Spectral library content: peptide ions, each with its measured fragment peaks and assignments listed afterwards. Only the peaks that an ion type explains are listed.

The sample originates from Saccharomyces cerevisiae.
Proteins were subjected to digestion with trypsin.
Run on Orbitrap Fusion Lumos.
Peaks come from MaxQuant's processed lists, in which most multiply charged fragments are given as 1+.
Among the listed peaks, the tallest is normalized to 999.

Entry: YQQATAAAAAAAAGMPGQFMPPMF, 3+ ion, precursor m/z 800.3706
201.105|77 "MP-28 internal"
229.100|221 "MP internal"
283.140|410 "PGQ internal"
292.129|237 "b2"
297.128|80 "y2"
326.154|180 "MPP internal"
394.180|335 "y3"
430.209|250 "PGQF internal"
561.250|195 "PGQFM internal"
658.301|84 "PGQFMP internal"
734.346|123 "b7"
805.385|624 "b8"
876.422|406 "b9"
947.459|999 "b10"
1018.498|850 "b11"
1051.476|177 "y9"
1089.536|480 "b12"
1160.573|326 "b13"
Assignment confidence: secure, 99%